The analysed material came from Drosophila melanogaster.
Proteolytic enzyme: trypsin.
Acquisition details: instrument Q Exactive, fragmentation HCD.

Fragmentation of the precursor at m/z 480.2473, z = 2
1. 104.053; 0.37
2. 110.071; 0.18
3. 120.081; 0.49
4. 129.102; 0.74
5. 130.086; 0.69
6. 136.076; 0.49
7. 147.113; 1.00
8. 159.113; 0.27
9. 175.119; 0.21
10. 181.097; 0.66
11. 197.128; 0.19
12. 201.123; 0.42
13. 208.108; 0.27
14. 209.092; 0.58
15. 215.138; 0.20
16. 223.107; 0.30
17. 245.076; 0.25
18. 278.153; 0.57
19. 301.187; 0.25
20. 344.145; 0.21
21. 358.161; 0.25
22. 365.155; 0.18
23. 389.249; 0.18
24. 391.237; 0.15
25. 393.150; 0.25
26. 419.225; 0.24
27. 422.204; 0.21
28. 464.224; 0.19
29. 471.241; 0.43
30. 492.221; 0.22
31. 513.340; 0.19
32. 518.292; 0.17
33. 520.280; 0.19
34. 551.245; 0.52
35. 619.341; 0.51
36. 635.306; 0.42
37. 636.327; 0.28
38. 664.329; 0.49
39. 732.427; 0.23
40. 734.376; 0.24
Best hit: QPVDELMK
Match confidence: near certain, 99%
Elemental formula: C41H70N10O14S
Precursor mass error: +0.7 ppm
Explained intensity: 56%
Bonds covered: 6 of 7
Protein match: Anastral spindle 2, isoform A (ana2, Q9XZ31)
Position in protein: 331-338
Organism: Drosophila melanogaster
Measured neutral mass: 958.480 Da
Peak annotations:
ion	m/z
y1	147.113
y2	278.153
y3	391.237
y4	520.280
y5	635.306
y6	734.376
y1-H2O	129.102
y1-NH3	130.086
b2-H2O	208.108
b2-NH3	209.092
b4-H2O	422.204
b5-H2O	551.245
b6-H2O	664.329
parent-H2O²⁺	471.241
internal PV	197.128
internal DE	245.076
internal VDE	344.145
internal DEL	358.161
imm M	104.053